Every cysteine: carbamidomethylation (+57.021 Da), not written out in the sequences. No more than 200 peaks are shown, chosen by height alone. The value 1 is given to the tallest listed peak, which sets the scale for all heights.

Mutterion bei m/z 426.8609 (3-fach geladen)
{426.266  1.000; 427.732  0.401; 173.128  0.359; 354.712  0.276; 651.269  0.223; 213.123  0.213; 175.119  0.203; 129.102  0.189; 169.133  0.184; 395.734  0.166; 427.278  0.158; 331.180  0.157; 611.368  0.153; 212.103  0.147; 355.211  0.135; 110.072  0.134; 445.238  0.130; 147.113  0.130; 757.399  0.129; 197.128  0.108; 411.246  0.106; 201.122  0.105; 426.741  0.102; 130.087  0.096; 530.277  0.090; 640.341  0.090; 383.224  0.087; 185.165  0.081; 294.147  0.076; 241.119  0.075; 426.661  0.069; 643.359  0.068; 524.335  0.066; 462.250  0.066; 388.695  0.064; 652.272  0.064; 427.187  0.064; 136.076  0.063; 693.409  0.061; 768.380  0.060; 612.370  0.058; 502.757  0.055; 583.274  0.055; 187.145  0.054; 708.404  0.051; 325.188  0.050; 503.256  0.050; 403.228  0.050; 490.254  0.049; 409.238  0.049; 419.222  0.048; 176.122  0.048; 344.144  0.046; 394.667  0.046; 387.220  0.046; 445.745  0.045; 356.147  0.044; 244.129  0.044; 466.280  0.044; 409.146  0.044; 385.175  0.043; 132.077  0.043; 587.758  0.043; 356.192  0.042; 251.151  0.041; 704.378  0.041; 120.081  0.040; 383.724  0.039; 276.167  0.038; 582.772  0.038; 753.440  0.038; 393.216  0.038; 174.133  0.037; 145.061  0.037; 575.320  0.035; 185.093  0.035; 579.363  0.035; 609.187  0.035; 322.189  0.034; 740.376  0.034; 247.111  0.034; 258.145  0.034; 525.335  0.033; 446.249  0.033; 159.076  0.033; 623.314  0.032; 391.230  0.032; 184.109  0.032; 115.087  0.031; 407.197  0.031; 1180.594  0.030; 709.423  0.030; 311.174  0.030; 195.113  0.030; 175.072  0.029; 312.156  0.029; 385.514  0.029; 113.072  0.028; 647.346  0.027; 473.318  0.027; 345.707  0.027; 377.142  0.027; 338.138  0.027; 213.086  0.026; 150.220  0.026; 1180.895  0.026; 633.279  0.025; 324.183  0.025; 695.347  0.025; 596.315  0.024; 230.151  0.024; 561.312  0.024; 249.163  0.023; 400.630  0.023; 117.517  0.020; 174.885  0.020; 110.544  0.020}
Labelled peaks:
y1 +R	175.119
y5²⁺	331.180
y6²⁺ +D	388.695
y7²⁺ +L	445.238
y8²⁺ +D	502.757
y9²⁺ +C	582.772
y1 13C	176.122
y7²⁺ 13C	445.745
y7²⁺ 13C2	446.249
y8²⁺ 13C	503.256
Sequence: NCDLDVACRR
ID confidence: probable
Modifications: only the fixed ones
Calculated monoisotopic mass: 1277.5605 Da
Error: +0.3 ppm
Bonds covered: 6 of 9
Protein: Aldehyde dehydrogenase, dimeric NADP-preferring (ALDH3A1, P30838)
Species: Homo sapiens
Stretches of unproven order: V6-R9

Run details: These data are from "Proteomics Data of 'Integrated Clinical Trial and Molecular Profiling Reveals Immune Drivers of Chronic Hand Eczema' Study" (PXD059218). The sample analysed here came from Homo sapiens. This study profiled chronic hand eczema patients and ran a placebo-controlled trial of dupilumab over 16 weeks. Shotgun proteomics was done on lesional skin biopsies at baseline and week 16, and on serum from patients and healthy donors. Sample conditions: material: skin. Digestion was done with trypsin. Mass spectrometer Orbitrap Exploris 480, fragmentation HCD.